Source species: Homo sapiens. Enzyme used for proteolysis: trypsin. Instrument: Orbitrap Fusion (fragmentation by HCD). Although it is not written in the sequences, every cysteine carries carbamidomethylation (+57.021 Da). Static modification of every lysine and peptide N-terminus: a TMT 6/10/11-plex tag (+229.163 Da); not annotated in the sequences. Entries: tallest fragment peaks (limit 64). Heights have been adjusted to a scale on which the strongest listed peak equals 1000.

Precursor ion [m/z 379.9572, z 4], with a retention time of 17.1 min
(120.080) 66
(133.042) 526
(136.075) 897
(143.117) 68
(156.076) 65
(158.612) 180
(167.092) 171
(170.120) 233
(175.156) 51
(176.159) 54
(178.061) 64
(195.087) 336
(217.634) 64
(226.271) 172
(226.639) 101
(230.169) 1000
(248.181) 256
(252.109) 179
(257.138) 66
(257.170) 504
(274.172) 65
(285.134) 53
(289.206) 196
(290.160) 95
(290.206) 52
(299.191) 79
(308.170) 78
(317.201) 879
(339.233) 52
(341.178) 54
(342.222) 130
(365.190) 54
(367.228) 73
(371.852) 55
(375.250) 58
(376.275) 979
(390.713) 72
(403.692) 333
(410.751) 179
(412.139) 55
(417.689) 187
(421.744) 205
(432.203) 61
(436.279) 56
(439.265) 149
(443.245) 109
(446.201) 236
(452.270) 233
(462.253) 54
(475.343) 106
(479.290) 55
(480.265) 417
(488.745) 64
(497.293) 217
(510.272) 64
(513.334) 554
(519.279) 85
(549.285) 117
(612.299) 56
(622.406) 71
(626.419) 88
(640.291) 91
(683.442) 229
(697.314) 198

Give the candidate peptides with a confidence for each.
  SYCGHGIHK	confident, 99%

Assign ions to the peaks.
tag ion = 230.169, y_1 = 376.275, Y immonium = 136.075, b_1 = 317.201, y_2 = 513.334, C(cam) immonium = 133.042, y_2^2 = 257.170, b_2 = 480.265, internal-GH = 195.087, b_6^2 = 446.201, a_2 = 452.270, y_4 = 683.442, b_4 = 697.314, a_1 = 289.206, b_5^2 = 417.689, y_5^2 = 410.751, internal-GHG = 252.109, internal-GH-28 = 167.092, y_6^2 = 439.265, y_4^2 = 342.222, b_3 = 640.291, y_3 = 626.419, y_7^2 = 519.279, internal-HGI = 308.170, y_5^3 = 274.172, a_3 = 612.299, internal-CGHG = 412.139, b_2-18 = 462.253, internal-GHGI = 365.190